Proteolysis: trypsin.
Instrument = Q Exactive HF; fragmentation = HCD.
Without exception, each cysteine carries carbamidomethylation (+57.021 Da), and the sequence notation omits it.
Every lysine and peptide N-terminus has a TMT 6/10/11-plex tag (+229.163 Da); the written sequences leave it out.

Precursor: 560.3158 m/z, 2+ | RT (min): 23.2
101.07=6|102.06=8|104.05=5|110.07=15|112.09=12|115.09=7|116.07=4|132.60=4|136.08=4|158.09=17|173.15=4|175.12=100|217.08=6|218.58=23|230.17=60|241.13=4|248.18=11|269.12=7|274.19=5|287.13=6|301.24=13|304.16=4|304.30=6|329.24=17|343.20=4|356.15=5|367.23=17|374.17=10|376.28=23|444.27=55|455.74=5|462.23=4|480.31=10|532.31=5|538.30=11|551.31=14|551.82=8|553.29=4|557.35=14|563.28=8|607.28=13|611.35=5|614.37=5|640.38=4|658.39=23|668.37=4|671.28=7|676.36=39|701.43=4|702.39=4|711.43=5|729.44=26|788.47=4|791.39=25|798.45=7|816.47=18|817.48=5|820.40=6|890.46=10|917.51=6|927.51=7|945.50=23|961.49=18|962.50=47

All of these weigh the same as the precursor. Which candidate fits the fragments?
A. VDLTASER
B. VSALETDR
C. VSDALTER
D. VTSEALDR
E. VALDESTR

VDLTASER, choice A. b and y ions matched: 13 for A, 5 for B, 6 for C, 4 for D and 4 for E.

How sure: very high
Ion assignments: 102.06 = imm E | 112.09 = imm R-NH3 | 158.09 = y1-NH3 | 175.12 = y1 | 217.08 = int SE | 230.17 = whole tag | 287.13 = y2-NH3 | 301.24 = a1 | 304.16 = y2 | 329.24 = b1 | 374.17 = y3-NH3 | 444.27 = b2 | 462.23 = y4 | 551.31 = p-H2O 2+ | 557.35 = b3 | 563.28 = y5 | 640.38 = b4-H2O | 658.39 = b4 | 676.36 = y6 | 711.43 = b5-H2O | 729.44 = b5 | 788.47 = a6 | 791.39 = y7 | 798.45 = b6-H2O | 816.47 = b6 | 917.51 = a7 | 927.51 = b7-H2O | 945.50 = b7